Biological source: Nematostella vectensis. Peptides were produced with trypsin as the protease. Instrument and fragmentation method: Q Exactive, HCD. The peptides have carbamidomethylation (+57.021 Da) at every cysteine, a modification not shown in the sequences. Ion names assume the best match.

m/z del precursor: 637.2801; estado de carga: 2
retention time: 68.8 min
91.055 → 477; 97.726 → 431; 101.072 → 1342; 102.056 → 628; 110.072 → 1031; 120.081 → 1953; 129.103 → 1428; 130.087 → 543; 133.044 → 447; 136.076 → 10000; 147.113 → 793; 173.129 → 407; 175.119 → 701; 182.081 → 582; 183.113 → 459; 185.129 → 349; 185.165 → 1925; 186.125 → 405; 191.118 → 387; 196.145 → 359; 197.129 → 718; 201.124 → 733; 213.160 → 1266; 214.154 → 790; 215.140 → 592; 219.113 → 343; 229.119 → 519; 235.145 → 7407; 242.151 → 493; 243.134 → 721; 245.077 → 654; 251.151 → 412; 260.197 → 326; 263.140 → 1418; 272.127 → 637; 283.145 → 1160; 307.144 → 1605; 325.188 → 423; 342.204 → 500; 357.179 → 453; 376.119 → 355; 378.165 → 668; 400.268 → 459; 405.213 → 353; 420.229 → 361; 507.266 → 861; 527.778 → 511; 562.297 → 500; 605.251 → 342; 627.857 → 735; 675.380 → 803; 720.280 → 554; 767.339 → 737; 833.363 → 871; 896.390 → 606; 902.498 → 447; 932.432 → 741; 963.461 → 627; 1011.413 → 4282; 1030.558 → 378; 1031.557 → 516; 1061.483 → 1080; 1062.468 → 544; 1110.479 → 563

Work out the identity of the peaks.
147.113 [y1+] | 307.144 [y2+] | 420.229 [y3+] | 507.266 [y4+] | 767.339 [y6+] | 896.390 [y7+] | 1011.413 [y8+] | 1110.479 [y9+] | 263.140 [b2+] | 378.165 [b3+] | 129.103 [y1-H2O+] | 130.087 [y1-NH3+] | 235.145 [a2+] | 173.129 [SL-CO internal] | 183.113 [SL-H2O internal] | 201.124 [SL internal] | 245.077 [DE internal] | 376.119 [DEM internal] | 102.056 [imm. E] | 133.044 [imm. C(cam)] | 136.076 [imm. Y]

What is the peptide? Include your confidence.
YVDEMESLCK
Confidence: confident

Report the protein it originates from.
Serine hydroxymethyltransferase (NEMVEDRAFT_v1g129467, A7SS63), residues 78 to 87.